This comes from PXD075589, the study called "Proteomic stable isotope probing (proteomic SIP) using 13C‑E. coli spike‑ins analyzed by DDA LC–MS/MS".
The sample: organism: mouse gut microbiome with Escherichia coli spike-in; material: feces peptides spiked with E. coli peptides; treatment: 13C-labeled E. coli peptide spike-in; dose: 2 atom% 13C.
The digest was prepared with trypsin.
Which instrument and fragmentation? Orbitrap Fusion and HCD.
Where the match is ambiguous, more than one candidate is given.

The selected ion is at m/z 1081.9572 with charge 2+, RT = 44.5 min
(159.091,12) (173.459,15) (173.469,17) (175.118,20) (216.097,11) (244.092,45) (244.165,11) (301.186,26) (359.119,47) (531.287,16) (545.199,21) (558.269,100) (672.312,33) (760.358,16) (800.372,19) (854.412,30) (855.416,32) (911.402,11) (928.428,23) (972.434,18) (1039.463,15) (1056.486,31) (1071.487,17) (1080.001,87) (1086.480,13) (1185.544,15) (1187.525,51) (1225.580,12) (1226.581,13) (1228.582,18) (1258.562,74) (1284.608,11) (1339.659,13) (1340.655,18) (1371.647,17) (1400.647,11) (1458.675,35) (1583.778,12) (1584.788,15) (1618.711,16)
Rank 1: NEDWC(+57.02)SLAMQQQNPC(+57.02)GPK 99%
Modified residues: carbamidomethylation on C5 and carbamidomethylation on C15; Error: +0.9 ppm; Intensity explained: 59%; Cleavages seen: 14 of 17; Observed mass: 2161.900 Da; Order not shown by the fragments: N1-E2, P14-C15, P17-K18
Explained peaks:
159.091	immonium W
216.097	a2
244.092	b2
244.165	y2
301.186	y3
359.119	b3
545.199	b4
558.269	y5
672.312	y6
800.372	y7
911.402	y8-NH3
928.428	y8
1039.463	y9-NH3
1056.486	y9
1187.525	y10
1258.562	y11
1371.647	y12
1458.675	y13
1618.711	y14